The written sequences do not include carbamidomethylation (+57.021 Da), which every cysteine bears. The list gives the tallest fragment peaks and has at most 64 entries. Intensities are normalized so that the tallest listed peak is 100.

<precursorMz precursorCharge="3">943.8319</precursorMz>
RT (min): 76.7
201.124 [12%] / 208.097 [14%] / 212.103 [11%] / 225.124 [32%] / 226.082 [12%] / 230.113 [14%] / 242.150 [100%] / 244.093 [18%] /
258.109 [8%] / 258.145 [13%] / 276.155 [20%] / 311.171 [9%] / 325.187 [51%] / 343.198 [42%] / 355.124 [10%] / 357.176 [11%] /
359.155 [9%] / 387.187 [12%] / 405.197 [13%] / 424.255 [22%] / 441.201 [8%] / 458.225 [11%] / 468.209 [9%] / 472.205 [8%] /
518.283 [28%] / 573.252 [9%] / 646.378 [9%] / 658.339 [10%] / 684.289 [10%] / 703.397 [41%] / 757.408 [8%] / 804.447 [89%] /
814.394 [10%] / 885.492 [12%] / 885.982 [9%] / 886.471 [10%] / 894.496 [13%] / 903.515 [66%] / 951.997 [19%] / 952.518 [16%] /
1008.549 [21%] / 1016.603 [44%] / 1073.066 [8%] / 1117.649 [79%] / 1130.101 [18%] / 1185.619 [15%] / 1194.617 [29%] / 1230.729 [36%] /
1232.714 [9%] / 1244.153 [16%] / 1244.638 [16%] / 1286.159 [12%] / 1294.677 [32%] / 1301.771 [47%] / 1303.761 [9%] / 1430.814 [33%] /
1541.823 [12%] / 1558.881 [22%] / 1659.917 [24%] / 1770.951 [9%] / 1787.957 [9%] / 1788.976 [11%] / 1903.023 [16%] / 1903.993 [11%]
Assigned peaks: 276.155 (y2 +EK); 405.197 (y3 +E); 518.283 (y4 +L); 646.378 (y5 +K); 703.397 (y6 +G); 804.447 (y7 +T); 903.515 (y8 +V); 1016.603 (y9 +L); 1117.649 (y10 +T); 1230.729 (y11 +L); 1301.771 (y12 +A); 1430.814 (y13 +E); 1558.881 (y14 +Q); 1659.917 (y15 +T); 1787.957 (y16 +Q); 894.496 (y16^2+); 1903.023 (y17 +D); 951.997 (y17^2+); 1008.549 (y18^2+ +L); 1073.066 (y19^2+ +E); 1130.101 (y20^2+ +N); 1194.617 (y21^2+ +E); 1244.153 (y22^2+ +V); 1294.677 (y23^2+ +T); 242.150 (b2 +IQ); 343.198 (b3 +T); 814.394 (b7); 258.145 (y2-H2O); 387.187 (y3-H2O); 885.492 (y8-H2O); 1541.823 (y14-NH3); 1770.951 (y16-NH3); 885.982 (y16-NH3^2+); 1185.619 (y21-H2O^2+); 1286.159 (y23-NH3^2+); 225.124 (b2-NH3); 325.187 (b3-H2O); 424.255 (b4-H2O); 201.124 (internal TV); 212.103 (internal QT-H2O); 226.082 (internal EN-H2O); 230.113 (internal QT); 244.093 (internal EN); 258.109 (internal QE); 357.176 (internal NEL); 359.155 (internal TQE); 458.225 (internal QTVE); 472.205 (internal VENE); 1788.976 (y16 iso1)
Interpretation: IQTVENELDQTQEALTLVTGKLEEK - confident
PTMs: none
Chemical formula: C121H205N31O46
Precursor mass error: +3.0 ppm
Matched intensity: 88%
Cleavages seen: 22 of 24
Order not shown by the fragments: I1-Q2, E24-K25

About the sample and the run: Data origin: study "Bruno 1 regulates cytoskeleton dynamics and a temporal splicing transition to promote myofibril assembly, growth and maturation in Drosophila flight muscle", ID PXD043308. This sample is of Drosophila melanogaster origin. The study examines how the CELF family RNA-binding protein Bruno 1 (Bru1) controls myofibril assembly, growth and maturation and a developmental splicing transition in Drosophila indirect flight muscle. Whole-proteome label-free mass spectrometry compared control (w1118) and bru1 mutant (bru1M2) flight muscle at 72 h after puparium formation and in 1-day adults, with 4 biological replicates per genotype, alongside mRNA-Seq. Proteins were subjected to digestion with trypsin. These are HCD spectra acquired on Q Exactive HF.